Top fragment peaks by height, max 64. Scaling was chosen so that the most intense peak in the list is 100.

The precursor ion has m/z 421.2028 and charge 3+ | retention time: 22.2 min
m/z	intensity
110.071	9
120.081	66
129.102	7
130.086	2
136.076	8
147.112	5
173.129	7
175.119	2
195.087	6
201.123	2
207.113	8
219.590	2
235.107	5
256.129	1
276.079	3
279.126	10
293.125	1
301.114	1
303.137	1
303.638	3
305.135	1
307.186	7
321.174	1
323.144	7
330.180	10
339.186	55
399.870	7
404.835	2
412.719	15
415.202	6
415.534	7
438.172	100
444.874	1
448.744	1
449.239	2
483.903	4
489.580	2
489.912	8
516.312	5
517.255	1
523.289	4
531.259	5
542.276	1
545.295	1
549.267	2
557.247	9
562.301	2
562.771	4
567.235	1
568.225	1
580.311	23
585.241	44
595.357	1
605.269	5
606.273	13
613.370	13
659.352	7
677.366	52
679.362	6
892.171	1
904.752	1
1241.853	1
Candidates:
1. HGQDFPGTM(ox)KK 0.99
Elemental formula: C54H84N16O17S | Calculated mass: 1260.5921 Da | Backbone bonds with an ion: 8 of 10 | Protein match: Proto-oncogene vav (VAV1, P15498) | Taxon: Homo sapiens | Measured neutral mass: 1260.587 Da | Order taken from the database: T8-K10
Matched peaks: 110.071 [imm H], 120.081 [imm F], 129.102 [y1-H2O+], 130.086 [y1-NH3+], 147.112 [y1+], 195.087 [b2+], 219.590 [b4++], 256.129 [internal PGT], 293.125 [b5++], 301.114 [internal GQD], 305.135 [b3-H2O+], 307.186 [y6-CH4SO++], 323.144 [b3+], 330.180 [y6-H2O++], 339.186 [y6++], 399.870 [parent-CH4SO+++], 412.719 [y7++], 415.202 [parent-H2O+++], 415.534 [parent-H2O+++ M+1], 438.172 [b4+], 516.312 [y5-CH4SO+], 523.289 [y4+], 531.259 [internal PGTM(ox)K], 557.247 [a5+], 562.301 [y5-H2O+], 562.771 [y10++], 567.235 [b5-H2O+], 580.311 [y5+], 585.241 [b5+], 613.370 [y6-CH4SO+], 659.352 [y6-H2O+], 677.366 [y6+]

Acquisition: Taxonomy: Homo sapiens. The sample was digested using trypsin. Frag. method: HCD.